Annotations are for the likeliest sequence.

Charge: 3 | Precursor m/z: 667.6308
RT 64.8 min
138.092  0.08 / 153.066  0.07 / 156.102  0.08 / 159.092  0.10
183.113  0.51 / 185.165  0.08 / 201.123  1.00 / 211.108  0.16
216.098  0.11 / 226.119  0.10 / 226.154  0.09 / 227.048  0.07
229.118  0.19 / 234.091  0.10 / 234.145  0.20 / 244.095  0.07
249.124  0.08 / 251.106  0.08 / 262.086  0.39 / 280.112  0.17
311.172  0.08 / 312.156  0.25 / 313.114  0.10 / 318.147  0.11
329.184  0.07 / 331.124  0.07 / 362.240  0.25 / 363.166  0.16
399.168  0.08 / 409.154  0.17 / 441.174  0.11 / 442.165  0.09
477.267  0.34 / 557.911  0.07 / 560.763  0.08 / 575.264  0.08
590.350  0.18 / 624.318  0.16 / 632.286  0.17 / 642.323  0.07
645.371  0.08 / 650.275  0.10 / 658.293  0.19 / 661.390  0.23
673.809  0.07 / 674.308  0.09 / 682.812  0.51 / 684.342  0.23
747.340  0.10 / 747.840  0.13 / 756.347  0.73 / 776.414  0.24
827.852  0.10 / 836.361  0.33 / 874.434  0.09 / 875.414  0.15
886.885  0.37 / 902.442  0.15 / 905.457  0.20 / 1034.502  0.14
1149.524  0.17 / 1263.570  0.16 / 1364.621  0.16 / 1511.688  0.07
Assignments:
234.145	y2 +SK
362.240	y3 +K
477.267	y4 +D
590.350	y5 +I
661.390	y6 +A
776.414	y7 +D
905.457	y8 +E
1034.502	y9 +E
1149.524	y10 +D
575.264	y10++
1263.570	y11 +N
632.286	y11++
1364.621	y12 +T
682.812	y12++
1511.688	y13 +F
756.347	y13++
836.361	y14++ +C[Carbamidomethyl]
557.911	y14+++
886.885	y15++ +T
229.118	b2 +EV
673.809	y12-H2O++
747.340	y13-H2O++
747.840	y13-NH3++
827.852	y14-NH3++
211.108	b2-H2O
312.156	b3-H2O
201.123	a2
216.098	int TN
234.091	int TC[Carbamidomethyl]-CO
249.124	int FT
262.086	int TC[Carbamidomethyl]
313.114	int TND-H2O
331.124	int TND
363.166	int FTN
409.154	int TC[Carbamidomethyl]F
674.308	y12-H2O++ M+1
Top candidate: EVTC[Carbamidomethyl]FTNDEEDAIDKSK
Reliability: 99%
Modified residues: carbamidomethylation on C4; Formula: C82H129N21O35S; Precursor error: +1.3 ppm; Share of listed intensity explained: 70%; Cleavages seen: 14 of 16; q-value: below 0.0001; Precursor neutral mass: 1999.871 Da; Order taken from the database: E1-V2, S16-K17

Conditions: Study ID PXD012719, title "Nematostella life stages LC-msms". Source species: Nematostella vectensis. Protease used: trypsin. Setup: Q Exactive, HCD.